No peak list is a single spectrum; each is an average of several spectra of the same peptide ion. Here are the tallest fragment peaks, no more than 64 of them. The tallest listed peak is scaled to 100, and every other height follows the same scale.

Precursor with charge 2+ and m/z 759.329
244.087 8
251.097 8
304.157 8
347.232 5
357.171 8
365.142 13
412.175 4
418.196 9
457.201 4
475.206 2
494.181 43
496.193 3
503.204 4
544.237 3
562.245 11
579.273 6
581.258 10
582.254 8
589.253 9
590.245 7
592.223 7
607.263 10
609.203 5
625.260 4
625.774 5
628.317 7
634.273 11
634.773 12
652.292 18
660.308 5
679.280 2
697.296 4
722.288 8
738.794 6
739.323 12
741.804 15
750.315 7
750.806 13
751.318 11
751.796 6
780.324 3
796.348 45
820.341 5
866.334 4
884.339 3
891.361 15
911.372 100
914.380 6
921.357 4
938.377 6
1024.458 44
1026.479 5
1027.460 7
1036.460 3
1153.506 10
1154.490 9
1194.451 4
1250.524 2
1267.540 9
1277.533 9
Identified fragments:
mz,ion
304.157,y2
418.196,y3
581.258,y4
652.292,y5
739.323,y6
796.348,y7
911.372,y8
1024.458,y9
1153.506,y10
1267.540,y11
634.273,y11++
251.097,b2
365.142,b3
494.181,b4
607.263,b5
722.288,b6
866.334,b8
1250.524,y11-NH3
625.260,y11-H2O++
589.253,b5-H2O
590.245,b5-NH3
579.273,a5
750.315,precursor-H2O++
750.806,precursor-NH3++
244.087,internal NE
357.171,internal NEI
634.773,y11++ isotope
751.318,precursor-NH3++ isotope
1154.490,y10 isotope
Rank 1: SYNEIDGSAYNER
Reliability: 99%
PTMs: none

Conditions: The biological source of the sample is Zea mays. Precursor fragmentation: CID.